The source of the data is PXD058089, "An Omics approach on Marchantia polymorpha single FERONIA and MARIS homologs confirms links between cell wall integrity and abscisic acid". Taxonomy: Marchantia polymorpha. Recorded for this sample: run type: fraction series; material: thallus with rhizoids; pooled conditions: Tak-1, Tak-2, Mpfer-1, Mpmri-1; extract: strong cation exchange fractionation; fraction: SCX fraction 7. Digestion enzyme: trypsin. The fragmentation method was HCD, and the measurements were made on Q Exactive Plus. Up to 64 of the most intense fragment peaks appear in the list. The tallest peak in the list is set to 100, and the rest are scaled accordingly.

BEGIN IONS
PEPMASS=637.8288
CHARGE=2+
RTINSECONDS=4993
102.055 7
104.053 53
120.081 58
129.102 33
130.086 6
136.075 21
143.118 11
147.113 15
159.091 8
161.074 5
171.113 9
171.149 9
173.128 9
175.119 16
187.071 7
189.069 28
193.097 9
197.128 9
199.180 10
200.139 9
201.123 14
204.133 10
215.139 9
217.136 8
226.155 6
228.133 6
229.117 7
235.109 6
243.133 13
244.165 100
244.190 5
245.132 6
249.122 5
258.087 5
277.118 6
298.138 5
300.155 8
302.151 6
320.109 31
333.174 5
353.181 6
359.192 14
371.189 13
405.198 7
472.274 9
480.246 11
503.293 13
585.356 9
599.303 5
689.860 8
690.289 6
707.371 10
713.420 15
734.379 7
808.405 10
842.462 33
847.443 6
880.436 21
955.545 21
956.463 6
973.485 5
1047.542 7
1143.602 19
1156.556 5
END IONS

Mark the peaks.
y1 = 147.113 | y2 = 244.165 | y3 = 359.192 | y4 = 472.274 | y5 = 585.356 | y6 = 713.420 | y7 = 842.462 | y8 = 955.545 | y10 = 1143.602 | b2 = 189.069 | b3 = 320.109 | b6 = 690.289 | y1-H2O = 129.102 | y1-NH3 = 130.086 | y2-H2O = 226.155 | a2 = 161.074 | int(ID-CO) = 201.123 | int(LE-CO) = 215.139 | int(ML-CO) = 217.136 | int(ID) = 229.117 | int(LE) = 243.133 | int(ML) = 245.132 | int(GML) = 302.151 | int(LEQ-H2O) = 353.181 | int(LEQ) = 371.189 | immonium E = 102.055 | immonium M = 104.053

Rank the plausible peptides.
MGMLEQIIDPK
Estimated confidence: secure